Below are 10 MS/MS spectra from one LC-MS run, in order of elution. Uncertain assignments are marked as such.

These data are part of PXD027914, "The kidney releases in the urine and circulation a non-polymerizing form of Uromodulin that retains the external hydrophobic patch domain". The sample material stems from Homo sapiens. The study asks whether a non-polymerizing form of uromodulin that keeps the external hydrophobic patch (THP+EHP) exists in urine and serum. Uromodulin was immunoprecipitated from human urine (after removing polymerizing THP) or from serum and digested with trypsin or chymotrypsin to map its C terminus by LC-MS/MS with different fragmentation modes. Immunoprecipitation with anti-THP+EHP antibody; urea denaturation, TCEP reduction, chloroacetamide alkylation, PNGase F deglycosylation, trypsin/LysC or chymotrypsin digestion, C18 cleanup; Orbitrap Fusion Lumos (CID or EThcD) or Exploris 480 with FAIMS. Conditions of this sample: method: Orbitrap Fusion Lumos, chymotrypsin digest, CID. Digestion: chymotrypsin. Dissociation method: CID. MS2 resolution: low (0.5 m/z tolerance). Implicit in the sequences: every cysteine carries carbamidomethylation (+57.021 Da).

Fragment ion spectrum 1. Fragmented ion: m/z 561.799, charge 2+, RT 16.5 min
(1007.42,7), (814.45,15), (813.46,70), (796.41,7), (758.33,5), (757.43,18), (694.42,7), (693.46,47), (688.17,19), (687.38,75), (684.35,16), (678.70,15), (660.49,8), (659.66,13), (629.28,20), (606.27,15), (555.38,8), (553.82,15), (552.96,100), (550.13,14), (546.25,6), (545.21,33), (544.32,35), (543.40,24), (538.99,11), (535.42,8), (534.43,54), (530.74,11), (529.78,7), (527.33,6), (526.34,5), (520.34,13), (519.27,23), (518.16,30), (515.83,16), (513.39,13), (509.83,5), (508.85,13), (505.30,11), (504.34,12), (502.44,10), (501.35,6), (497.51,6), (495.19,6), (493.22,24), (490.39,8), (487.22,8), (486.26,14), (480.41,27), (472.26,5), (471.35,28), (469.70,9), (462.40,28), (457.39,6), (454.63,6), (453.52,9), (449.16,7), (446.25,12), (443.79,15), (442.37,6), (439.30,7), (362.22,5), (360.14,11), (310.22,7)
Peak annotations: y2+ (310.22) | y3+ (439.30) | y7++ (469.70) | b4+ (442.37) | b6+ (684.35) | b7+ (813.46) | b7-NH3+ (796.41) | parent-H2O++ (552.96) | b7+ iso1 (814.45)
Plausible peptides:
- IATRQNEKY (prob. 0.99)
Calculated monoisotopic mass: 1121.5829 Da
Matched intensity: 21%
Backbone bonds with an ion: 4 of 8
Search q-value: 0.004
Observed mass: 1121.583 Da

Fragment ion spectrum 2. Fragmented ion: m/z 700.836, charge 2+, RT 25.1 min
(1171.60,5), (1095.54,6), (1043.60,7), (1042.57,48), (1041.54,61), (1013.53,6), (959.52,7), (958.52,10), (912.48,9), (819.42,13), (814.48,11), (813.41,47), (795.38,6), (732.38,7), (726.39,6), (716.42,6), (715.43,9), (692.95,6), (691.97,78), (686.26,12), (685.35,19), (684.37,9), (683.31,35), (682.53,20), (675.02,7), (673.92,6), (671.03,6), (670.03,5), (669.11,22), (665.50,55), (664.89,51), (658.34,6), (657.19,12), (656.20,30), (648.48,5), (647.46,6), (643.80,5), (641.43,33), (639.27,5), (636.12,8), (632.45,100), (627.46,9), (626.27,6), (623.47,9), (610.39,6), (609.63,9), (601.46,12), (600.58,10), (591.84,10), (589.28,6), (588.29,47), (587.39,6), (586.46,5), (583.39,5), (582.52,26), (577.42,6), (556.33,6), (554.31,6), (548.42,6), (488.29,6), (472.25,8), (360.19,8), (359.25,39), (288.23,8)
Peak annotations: y6+ (588.29) | y8+ (732.38) | y9+ (819.42) | y13+ (1171.60) | b8+ (726.39) | b9+ (813.41) | b12+ (1095.54) | y3-H2O+ (288.23) | y8-NH3+ (715.43) | b9-H2O+ (795.38) | a6+ (554.31) | parent-H2O++ (691.97) | y6+ iso1 (589.28) | b9+ iso1 (814.48)
Plausible peptides:
- TQPPSASGSPGQSVT (prob. 0.90)
Calculated monoisotopic mass: 1399.6579 Da
Matched intensity: 24%
Backbone bonds with an ion: 6 of 14
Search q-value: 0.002
Observed mass: 1399.657 Da

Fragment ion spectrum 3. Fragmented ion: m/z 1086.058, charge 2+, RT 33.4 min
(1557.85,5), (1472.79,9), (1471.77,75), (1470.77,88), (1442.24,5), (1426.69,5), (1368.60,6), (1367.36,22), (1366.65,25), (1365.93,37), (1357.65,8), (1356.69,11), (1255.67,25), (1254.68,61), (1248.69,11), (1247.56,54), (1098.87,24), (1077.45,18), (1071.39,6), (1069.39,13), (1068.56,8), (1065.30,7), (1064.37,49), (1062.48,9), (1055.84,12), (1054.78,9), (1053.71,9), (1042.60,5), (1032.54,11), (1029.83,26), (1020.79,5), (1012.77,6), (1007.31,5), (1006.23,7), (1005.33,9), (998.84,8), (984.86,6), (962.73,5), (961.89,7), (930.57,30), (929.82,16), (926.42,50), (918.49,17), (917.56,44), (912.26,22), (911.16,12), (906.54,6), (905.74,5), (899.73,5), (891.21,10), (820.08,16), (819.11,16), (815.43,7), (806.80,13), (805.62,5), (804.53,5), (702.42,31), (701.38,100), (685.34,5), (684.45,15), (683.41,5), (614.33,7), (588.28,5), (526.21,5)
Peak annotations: y5+ (614.33) | y6+ (701.38) | y8+ (917.56) | y9+ (1032.54) | y12+ (1356.69) | b6+ (588.28) | b8+ (815.43) | b12+ (1254.68) | b14+ (1470.77) | b15+ (1557.85) | y6-H2O+ (683.41) | y6-NH3+ (684.45) | y6-NH3+ iso1 (685.34) | y6+ iso1 (702.42) | y8+ iso1 (918.49) | b12+ iso1 (1255.67) | y12+ iso1 (1357.65) | b14+ iso1 (1471.77)
Plausible peptides:
- TGQISTARPVQDTDSPRQTL (prob. 0.99)
Calculated monoisotopic mass: 2170.0978 Da
Matched intensity: 45%
Backbone bonds with an ion: 6 of 19
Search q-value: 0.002
Observed mass: 2170.101 Da

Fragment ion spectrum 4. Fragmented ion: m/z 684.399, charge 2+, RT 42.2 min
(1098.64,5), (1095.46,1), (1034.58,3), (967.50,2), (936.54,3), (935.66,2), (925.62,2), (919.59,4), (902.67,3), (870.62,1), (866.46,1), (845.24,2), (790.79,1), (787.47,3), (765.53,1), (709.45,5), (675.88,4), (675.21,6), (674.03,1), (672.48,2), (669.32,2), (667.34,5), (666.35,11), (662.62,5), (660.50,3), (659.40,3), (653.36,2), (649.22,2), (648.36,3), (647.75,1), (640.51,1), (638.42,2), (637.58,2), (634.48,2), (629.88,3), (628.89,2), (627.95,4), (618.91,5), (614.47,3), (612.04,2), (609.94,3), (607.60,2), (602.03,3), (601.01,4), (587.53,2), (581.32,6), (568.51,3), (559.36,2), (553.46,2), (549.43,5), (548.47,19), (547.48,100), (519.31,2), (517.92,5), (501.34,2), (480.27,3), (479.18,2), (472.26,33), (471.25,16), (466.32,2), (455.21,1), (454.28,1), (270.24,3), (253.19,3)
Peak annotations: y6+ (659.40) | y7+ (787.47) | y10+ (1098.64) | y11++ (627.95) | b2+ (270.24) | b5+ (581.32) | b6+ (709.45) | b8+ (919.59) | b9+ (1034.58) | b2-NH3+ (253.19)
Plausible peptides:
- IRPVDKPIN(+0.98)TTL (prob. 0.98)
Calculated monoisotopic mass: 1366.7820 Da
Matched intensity: 11%
Backbone bonds with an ion: 6 of 11
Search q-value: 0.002
Observed mass: 1366.783 Da

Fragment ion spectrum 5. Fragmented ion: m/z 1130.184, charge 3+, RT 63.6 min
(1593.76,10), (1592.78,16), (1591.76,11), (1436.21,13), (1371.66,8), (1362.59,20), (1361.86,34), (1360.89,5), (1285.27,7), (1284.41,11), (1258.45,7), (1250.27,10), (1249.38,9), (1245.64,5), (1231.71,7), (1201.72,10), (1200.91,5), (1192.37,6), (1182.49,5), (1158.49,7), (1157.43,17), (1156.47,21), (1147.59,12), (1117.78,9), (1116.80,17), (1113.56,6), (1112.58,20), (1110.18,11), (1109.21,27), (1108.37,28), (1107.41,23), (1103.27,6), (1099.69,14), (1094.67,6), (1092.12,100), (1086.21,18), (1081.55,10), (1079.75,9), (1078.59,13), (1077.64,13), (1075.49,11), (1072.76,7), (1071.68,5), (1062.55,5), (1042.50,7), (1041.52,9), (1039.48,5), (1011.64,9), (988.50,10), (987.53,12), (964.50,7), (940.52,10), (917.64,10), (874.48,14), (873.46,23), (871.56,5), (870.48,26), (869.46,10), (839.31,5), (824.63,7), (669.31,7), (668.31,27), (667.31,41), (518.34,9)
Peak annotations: y4+ (518.34) | y7+ (873.46) | y10+ (1245.64) | y11++ (667.31) | y30+++ (1092.12) | b8+ (940.52) | b9+ (1041.52) | b10+ (1156.47) | b21++ (1072.76) | b23++ (1200.91) | b24++ (1258.45) | b26++ (1371.66) | b27++ (1436.21) | b30+++ (1075.49) | b26-H2O++ (1362.59) | y9+ or y21++ (1116.80) | y7+ iso1 (874.48) | b9+ iso1 (1042.50) | b10+ iso1 (1157.43)
Plausible peptides:
- DSRPSHEMTDGLVEGEAGTSSEKN(+0.98)PEEPVRF (prob. 0.65)
- DSRPSHEMTDGLVEGEAGTSSEKNPEEPVRF as its M+1 isotope (prob. 0.05)
The 1 Da shift has two readings: isotope or deamidation.
Observed mass: 3387.530 Da

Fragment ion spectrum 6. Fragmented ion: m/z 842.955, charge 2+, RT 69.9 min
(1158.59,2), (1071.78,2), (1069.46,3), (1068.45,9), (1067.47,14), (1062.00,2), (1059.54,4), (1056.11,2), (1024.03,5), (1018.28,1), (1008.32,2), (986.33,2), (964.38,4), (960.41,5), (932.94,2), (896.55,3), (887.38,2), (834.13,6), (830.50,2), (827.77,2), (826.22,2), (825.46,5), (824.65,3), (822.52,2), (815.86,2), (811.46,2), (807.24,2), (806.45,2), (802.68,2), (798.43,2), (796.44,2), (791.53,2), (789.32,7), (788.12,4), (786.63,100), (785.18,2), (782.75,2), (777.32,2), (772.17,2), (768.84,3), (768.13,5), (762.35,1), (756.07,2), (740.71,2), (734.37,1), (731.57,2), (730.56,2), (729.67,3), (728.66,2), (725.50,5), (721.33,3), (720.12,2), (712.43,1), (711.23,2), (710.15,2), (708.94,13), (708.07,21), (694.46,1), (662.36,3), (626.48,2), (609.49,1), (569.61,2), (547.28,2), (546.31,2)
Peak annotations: y7+ (789.32) | y9+ (960.41) | y10+ (1059.54) | y11+ (1158.59) | b6+ (626.48) | b7+ (725.50) | b9+ (896.55)
Plausible peptides:
- SVKVIVVGNPANTNCL (prob. 0.90)
Calculated monoisotopic mass: 1683.8978 Da
Matched intensity: 9%
Backbone bonds with an ion: 4 of 15
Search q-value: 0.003
Observed mass: 1683.895 Da

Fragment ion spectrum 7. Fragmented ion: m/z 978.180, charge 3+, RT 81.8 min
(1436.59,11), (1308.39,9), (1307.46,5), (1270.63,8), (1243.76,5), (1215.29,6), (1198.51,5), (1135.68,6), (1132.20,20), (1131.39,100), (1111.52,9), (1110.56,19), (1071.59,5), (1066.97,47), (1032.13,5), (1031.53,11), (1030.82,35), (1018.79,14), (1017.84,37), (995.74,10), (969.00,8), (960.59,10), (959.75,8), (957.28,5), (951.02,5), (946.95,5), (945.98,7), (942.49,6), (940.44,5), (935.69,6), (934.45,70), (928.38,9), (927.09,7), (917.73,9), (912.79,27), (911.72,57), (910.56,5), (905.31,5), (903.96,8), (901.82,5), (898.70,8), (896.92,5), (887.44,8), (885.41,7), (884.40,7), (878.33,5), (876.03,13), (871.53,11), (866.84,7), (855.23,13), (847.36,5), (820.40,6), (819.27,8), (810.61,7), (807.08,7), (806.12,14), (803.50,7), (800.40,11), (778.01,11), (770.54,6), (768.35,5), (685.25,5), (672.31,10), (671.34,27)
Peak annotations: y7+ (671.34) | y8+ (800.40) | y9+ (871.53) | y10+ (942.49) | y12+ (1110.56) | y27+++ (887.44) | b17++ (855.23) | b18++ (911.72) | b20++ (995.74) | b21++ (1030.82) | b22++ (1066.97) | b23++ (1131.39) | b25+++ (806.12) | b26++ (1243.76) | b27++ (1308.39) | b29+++ (934.45) | y7+ iso1 (672.31) | y12+ iso1 (1111.52)
Plausible peptides:
- TVAVREAGALGPARETELPAAAEPGAENAL as its M+1 isotope (prob. 0.90)
Calculated monoisotopic mass: 2930.5098 Da
Matched intensity: 55%
Backbone bonds with an ion: 11 of 29
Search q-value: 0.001
Observed mass: 2931.518 Da (M+1 peak)

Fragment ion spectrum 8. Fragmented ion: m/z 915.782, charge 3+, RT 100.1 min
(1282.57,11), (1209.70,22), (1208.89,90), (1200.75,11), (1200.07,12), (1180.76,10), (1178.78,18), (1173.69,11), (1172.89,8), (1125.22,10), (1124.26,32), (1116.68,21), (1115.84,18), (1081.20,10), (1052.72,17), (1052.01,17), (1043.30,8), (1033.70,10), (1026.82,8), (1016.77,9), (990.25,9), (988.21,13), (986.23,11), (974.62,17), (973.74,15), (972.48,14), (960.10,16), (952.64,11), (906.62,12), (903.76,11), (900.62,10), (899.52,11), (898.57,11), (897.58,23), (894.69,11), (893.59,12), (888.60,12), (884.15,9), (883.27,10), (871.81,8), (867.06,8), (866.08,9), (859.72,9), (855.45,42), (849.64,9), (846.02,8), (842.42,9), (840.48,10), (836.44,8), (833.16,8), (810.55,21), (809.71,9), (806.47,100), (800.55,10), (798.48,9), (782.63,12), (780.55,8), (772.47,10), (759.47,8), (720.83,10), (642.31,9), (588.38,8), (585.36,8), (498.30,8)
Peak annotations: y22++ (1124.26) | y23++ (1180.76) | b5+ (498.30) | b6+ (585.36) | b9+ (798.48) | b20++ (952.64) | b21++ (988.21) | b24++ (1172.89) | b25++ (1208.89) | b9-H2O+ (780.55) | y5+ or b7+ (642.31) | y20++ or b22++ (1052.01)
Plausible peptides:
- GTLLISGGVTPAANAAQHDEAQQNAFY as its M+1 isotope (prob. 0.80)
- GTLLISGGVTPAANAAQHDEAQQN(+0.98)AFY (prob. 0.10)
- GTLLISGGVTPAANAAQHDEAQQ(+0.98)NAFY (prob. 0.05)
The 1 Da shift has two readings: isotope or deamidation.
Observed mass: 2744.324 Da (M+1 peak)

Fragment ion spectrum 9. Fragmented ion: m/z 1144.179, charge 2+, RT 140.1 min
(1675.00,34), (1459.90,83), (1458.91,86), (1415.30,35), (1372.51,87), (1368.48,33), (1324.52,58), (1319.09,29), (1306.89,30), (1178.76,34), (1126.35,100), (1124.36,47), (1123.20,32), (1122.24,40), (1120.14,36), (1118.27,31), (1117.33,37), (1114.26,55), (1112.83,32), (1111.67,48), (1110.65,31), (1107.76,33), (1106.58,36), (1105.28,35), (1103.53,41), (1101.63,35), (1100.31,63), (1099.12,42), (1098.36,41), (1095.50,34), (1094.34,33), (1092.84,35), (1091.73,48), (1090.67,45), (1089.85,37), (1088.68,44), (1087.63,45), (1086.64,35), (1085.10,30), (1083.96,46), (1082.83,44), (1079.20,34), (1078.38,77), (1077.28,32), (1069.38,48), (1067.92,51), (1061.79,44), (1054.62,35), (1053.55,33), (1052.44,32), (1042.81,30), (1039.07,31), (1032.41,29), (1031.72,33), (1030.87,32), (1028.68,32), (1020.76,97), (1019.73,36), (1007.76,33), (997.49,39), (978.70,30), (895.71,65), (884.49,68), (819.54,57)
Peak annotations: y7+ (819.54) | y9+ (1019.73) | y10+ (1090.67) | y14+ (1458.91) | y22++ (1094.34) | y14+ iso1 (1459.90)
Plausible peptides:
- VLTALDGGTPALSASLPIHIKVL as its M+1 isotope (prob. 0.80)
Observed mass: 2286.343 Da (M+1 peak)

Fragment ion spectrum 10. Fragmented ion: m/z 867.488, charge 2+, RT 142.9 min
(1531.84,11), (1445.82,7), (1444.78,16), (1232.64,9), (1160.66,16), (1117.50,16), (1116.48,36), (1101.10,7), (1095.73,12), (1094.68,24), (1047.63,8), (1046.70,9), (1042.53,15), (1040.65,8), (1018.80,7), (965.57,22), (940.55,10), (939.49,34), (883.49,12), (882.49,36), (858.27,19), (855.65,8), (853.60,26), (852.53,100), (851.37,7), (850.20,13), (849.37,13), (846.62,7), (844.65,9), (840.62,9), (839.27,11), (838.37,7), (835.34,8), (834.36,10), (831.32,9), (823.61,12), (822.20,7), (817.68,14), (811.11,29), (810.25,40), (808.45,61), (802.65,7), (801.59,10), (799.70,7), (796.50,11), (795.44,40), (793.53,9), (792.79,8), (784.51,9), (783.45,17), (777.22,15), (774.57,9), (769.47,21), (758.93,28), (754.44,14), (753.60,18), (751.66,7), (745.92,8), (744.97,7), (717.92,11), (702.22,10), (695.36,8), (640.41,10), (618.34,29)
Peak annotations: y8+ (795.44) | y9+ (852.53) | y10+ (965.57) | y11+ (1094.68) | b7+ (640.41) | b8+ (769.47) | b9+ (882.49) | b10+ (939.49) | b13+ (1232.64) | b15+ (1444.78) | b16+ (1531.84) | y8+ iso1 (796.50) | y9+ iso1 (853.60) | b9+ iso1 (883.49) | b10+ iso1 (940.55) | y11+ iso1 (1095.73) | b15+ iso1 (1445.82)
Plausible peptides:
- AAVVDALELGPPVVISPS (prob. 0.90)
Calculated monoisotopic mass: 1732.9611 Da
Matched intensity: 38%
Backbone bonds with an ion: 7 of 17
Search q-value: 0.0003
Observed mass: 1732.961 Da